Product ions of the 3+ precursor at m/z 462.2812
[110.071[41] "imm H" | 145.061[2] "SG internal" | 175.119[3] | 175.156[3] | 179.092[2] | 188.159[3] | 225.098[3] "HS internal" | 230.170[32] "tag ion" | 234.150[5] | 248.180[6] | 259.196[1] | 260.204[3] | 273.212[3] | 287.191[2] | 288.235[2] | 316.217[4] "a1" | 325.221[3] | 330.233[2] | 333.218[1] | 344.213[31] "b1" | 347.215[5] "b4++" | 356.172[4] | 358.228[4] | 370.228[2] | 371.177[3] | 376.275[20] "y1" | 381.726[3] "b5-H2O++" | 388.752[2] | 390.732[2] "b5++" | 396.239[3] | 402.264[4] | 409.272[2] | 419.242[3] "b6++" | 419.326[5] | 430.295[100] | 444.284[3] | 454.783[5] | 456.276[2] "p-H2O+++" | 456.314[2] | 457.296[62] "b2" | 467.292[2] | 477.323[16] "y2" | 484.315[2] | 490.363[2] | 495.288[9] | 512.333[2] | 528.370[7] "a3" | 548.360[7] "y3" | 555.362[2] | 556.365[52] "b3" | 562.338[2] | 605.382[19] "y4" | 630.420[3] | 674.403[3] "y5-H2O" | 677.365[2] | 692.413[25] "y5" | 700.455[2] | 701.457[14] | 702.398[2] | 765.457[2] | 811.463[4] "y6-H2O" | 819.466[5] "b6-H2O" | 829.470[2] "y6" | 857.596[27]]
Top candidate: [+229.1629]-NLVHSGATK[+229.1629] 0.99
Calculated mass: 1383.8240 Da
Error: -1.6 ppm
Share of listed intensity explained: 58%
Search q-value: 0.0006
From protein: Bleomycin hydrolase (Blmh, Q8R016)
Location: 194-202
Order taken from the database: none

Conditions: Organism: Mus musculus. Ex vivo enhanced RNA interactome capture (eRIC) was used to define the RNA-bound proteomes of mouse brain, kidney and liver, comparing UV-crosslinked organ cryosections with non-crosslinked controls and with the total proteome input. Sample conditions: strain: C57BL/6J; genotype: wild type. The peptides come from proteins digested with trypsin. The measurements were made on Orbitrap Fusion Lumos.